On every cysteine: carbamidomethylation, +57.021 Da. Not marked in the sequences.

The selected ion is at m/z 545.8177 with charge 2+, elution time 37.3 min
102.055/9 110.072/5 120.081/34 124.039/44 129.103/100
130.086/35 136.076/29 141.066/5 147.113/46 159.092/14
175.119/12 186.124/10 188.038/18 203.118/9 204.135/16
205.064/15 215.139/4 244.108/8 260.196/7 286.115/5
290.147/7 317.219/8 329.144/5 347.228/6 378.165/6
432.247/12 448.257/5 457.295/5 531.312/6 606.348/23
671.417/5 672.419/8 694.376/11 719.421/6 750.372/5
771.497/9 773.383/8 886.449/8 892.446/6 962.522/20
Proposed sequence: KGWITSASLK (very high, 99%)
Mods: none
Precursor mass error: +2.4 ppm
Share of listed intensity explained: 45%
Cleavages seen: 7 of 9
Measured neutral mass: 1089.621 Da
Residues the ladder does not order: T5-A7
Peak annotations:
y1-H2O+: 129.103
y1-NH3+: 130.086
y1+: 147.113
W immonium: 159.092
b2+: 186.124
y2+: 260.196
y3+: 347.228
y6+: 606.348
y7+: 719.421
y9+: 962.522
Probably co-isolated: NGNIYVDLGK, charge 2, m/z 546.79; its peaks: y2+ 204.135, b3+ 286.115, y3+ 317.219, y4+ 432.247, y5+ 531.312, y6+ 694.376

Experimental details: Sample details: organism: Treponema pedis; material: cell pellet. Digestion enzyme: trypsin. Run on Q Exactive.